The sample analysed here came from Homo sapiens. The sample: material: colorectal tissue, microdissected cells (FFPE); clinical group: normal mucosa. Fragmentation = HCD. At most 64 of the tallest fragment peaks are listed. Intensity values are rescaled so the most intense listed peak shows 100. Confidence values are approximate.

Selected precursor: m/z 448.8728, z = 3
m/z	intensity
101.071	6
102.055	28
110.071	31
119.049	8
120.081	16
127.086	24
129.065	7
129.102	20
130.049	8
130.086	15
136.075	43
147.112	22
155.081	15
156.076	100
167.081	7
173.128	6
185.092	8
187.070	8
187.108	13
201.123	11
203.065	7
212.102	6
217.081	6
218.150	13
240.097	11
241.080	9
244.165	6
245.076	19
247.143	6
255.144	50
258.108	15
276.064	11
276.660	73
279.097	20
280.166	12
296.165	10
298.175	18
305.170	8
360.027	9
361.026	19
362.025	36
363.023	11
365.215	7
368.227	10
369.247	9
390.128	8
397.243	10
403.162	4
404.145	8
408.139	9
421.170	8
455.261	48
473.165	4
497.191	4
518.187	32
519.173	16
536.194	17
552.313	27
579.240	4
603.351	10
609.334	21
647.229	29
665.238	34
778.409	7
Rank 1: QEYDEAGPSIVH (confidence 0.99)
Molecular formula: C58H85N15O22; Calculated monoisotopic mass: 1343.5994 Da; Precursor mass error: -2.1 ppm; Explained intensity: 75%; Backbone bonds with an ion: 10 of 11; Precursor neutral mass: 1343.597 Da; Residues the ladder does not order: Q1-E2
Interpreted peaks: 101.071 -> a1+, 102.055 -> imm E, 110.071 -> imm H, 127.086 -> int(GP-CO), 129.065 -> int(AG), 136.075 -> imm Y, 155.081 -> int(GP), 156.076 -> y1+, 167.081 -> int(PS-H2O), 173.128 -> int(SI-CO), 185.092 -> int(PS), 201.123 -> int(SI), 217.081 -> int(DE-CO), 240.097 -> b2-H2O+, 241.080 -> b2-NH3+, 245.076 -> int(DE), 255.144 -> y2+, 258.108 -> b2+, 276.660 -> y5++, 279.097 -> int(YD), 280.166 -> int(PSI-H2O), 296.165 -> y6-H2O++, 298.175 -> int(PSI), 305.170 -> y6++, 368.227 -> y3+, 390.128 -> int(EYD-H2O), 397.243 -> int(PSIV), 403.162 -> b3-H2O+, 404.145 -> b3-NH3+, 408.139 -> int(EYD), 421.170 -> b3+, 455.261 -> y4+, 518.187 -> b4-H2O+, 519.173 -> b4-NH3+, 536.194 -> b4+, 552.313 -> y5+, 609.334 -> y6+, 647.229 -> b5-H2O+, 665.238 -> b5+